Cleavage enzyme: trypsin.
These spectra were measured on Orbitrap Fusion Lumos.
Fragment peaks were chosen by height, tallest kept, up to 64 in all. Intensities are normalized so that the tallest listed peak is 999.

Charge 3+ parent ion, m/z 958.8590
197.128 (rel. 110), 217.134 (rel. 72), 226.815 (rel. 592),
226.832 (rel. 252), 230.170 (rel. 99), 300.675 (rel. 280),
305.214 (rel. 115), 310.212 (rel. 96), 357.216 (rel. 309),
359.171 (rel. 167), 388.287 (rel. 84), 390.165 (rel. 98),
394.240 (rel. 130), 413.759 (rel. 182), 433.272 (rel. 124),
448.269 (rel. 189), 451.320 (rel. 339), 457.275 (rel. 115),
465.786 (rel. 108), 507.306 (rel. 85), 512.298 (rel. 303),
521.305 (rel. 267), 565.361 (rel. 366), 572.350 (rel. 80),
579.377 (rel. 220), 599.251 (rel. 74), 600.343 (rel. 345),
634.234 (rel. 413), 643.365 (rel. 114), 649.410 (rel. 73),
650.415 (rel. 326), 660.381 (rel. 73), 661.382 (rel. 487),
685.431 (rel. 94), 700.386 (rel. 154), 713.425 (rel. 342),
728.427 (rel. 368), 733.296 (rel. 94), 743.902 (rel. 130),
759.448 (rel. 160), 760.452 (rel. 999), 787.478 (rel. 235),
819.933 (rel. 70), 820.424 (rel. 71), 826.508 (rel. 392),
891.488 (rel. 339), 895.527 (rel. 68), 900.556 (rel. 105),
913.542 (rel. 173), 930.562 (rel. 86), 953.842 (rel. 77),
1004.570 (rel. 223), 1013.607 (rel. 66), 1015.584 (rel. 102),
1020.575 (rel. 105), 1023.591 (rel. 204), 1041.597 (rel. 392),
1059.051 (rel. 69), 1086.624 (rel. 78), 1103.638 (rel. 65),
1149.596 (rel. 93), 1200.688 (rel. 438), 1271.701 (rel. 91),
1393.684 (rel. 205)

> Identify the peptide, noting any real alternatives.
{"(tmtpro)-TGHLLSQPFNSSTPVLYYNK(tmtpro)": "confident"}

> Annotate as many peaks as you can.
1200.688 (y7) | 826.508 (b5) | 1041.597 (b7) | 728.427 (y3) | 565.361 (y2) | 600.343 (b3) | 713.425 (b4) | 451.320 (y1) | 891.488 (y4) | 357.216 (b4++) | 512.298 (b7-H2O++) | 300.675 (b3++) | 521.305 (b7++) | 1004.570 (y5) | 1023.591 (b7-H2O) | 448.269 (b6-H2O++) | 413.759 (b5++) | 913.542 (b6) | 359.171 (int PFN) | 700.386 (b10++) | 743.902 (b11++) | 457.275 (b6++) | 305.214 (whole tag) | 643.365 (b9++) | 197.128 (int PV) | 310.212 (int PVL) | 685.431 (a4) | 572.350 (a3) | 1086.624 (y6-NH3) | 895.527 (b6-H2O) | 1013.607 (a7) | 1103.638 (y6)
Likely co-fragmented peptide: (tmtpro)-QLDVPYEEDVIANADIHAQK(tmtpro) (3+), giving 579.377 (y2) | 650.415 (y3) | 661.382 (b3) | 760.452 (b4) | 787.478 (y4) | 900.556 (y5) | 1015.584 (y6) | 1020.575 (b6) | 1271.701 (y9) | 1393.684 (b9)